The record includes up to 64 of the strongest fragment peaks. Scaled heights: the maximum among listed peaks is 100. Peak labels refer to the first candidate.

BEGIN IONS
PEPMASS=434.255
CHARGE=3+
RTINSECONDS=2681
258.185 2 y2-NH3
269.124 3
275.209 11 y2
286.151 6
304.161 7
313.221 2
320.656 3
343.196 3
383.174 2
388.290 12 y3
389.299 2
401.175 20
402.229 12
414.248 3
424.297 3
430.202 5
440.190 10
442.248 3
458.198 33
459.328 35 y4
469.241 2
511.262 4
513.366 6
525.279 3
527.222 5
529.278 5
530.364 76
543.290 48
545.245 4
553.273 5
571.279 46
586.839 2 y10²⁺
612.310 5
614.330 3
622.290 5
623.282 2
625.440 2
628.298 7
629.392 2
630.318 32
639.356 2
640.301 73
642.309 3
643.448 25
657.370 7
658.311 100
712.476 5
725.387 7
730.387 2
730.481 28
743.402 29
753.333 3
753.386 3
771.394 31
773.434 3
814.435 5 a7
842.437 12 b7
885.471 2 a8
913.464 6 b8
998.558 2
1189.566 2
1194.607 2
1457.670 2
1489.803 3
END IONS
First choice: KELDEQVALKK
Assignment confidence: high, 85%
Share of listed intensity explained: 11%
Backbone bonds with an ion: 4 of 10
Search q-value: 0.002

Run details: The sample is from Homo sapiens. Recorded for this sample: material: esophageal biopsy. Protease: trypsin. Spectrometer: timsTOF Pro 2.